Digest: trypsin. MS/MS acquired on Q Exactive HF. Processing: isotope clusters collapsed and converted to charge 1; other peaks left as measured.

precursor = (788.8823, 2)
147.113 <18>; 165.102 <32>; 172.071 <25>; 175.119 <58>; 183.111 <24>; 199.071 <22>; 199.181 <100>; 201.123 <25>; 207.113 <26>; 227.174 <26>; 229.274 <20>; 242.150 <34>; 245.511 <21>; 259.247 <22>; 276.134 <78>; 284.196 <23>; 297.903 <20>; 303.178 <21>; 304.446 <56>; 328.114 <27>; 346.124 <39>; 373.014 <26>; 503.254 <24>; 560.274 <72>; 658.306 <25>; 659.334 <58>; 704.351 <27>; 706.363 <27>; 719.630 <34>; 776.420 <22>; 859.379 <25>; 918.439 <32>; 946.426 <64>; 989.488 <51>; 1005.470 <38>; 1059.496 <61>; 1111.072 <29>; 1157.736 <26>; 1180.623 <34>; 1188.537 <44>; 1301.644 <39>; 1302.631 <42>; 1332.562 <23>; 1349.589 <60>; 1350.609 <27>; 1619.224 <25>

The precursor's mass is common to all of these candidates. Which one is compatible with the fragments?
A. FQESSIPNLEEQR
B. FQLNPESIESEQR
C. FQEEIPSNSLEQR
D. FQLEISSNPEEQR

Choice D, FQLEISSNPEEQR.

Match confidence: 99%
Marked peaks: 175.12 = y1; 276.13 = b2; 303.18 = y2; 658.31 = y5; 859.38 = y7; 946.43 = y8; 1059.50 = y9; 1188.54 = y10; 1301.64 = y11